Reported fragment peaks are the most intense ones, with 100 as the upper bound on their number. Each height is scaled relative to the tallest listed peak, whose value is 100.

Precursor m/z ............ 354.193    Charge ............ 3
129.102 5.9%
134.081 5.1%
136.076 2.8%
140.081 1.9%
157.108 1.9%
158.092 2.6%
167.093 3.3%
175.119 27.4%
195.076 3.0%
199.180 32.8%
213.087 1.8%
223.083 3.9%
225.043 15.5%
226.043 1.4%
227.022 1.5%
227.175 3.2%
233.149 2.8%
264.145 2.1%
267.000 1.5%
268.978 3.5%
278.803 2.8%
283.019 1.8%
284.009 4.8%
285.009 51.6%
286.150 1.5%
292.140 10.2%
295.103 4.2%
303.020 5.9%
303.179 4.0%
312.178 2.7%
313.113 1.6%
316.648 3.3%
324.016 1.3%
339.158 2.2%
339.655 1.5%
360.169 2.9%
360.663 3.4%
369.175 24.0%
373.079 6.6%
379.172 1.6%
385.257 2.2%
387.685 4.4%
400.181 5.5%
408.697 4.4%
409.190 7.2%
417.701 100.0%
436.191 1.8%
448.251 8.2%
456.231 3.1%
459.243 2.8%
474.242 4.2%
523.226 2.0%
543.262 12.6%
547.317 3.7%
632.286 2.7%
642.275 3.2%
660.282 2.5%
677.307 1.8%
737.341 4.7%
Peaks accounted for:
y1-H2O	157.108
y1-NH3	158.092
y1	175.119
a2	199.180
b2	227.175
internal PH(+57.02)-CO	264.145
y7 3+	278.803
internal PH(+57.02)	292.140
y2	312.178
y6-H2O 2+	360.169
y6-NH3 2+	360.663
y6 2+	369.175
internal PH(+57.02)S	379.172
y7-H2O 2+	408.697
y7-NH3 2+	409.190
y7 2+	417.701
internal PH(+57.02)SG	436.191
y4	456.231
y8 2+	474.242
internal PH(+57.02)SGS	523.226
y5	543.262
internal PH(+57.02)SGSH	660.282
y6	737.341
Best candidate: LIPH(+57.02)SGSHR
Est. probability: 75%

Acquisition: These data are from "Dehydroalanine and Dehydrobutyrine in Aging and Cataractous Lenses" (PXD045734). The biological material was derived from Homo sapiens. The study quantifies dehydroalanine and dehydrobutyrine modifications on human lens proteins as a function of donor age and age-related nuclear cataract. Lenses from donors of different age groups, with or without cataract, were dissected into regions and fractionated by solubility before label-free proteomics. The sample: material: lens fiber cells; extract: urea-insoluble fraction; lens region: cortex. The peptides come from proteins digested with trypsin. Fragmentation was carried out by HCD, with Q Exactive as the instrument.